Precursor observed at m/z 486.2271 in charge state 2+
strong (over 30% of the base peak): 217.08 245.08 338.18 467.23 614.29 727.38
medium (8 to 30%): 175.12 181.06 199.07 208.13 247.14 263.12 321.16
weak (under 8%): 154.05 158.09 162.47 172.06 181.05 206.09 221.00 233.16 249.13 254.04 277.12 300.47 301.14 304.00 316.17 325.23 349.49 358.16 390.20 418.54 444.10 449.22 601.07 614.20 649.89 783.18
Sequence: DELFEYR, almost certain, 99%
Formula: C44H62N10O15
Theoretical neutral mass: 970.4396 Da
Precursor error: +0.0 ppm
Backbone bonds with an ion: 5 of 6
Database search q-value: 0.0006
Measured neutral mass: 970.440 Da
Peak identities:
y1-NH3	158.09
y1	175.12
a2	217.08
b2	245.08
internal FE-CO	249.13
internal FE	277.12
y2-NH3	321.16
y2	338.18
b3	358.16
internal ELF	390.20
y3-H2O	449.22
y3	467.23
y4	614.29
y5	727.38

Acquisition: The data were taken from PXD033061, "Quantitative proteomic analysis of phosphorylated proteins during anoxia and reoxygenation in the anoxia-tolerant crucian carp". Species sampled: Carassius carassius. The sample: material: brain; extract: phosphopeptides (TiO2 enrichment). The digesting enzyme was trypsin. Data acquired on Q Exactive.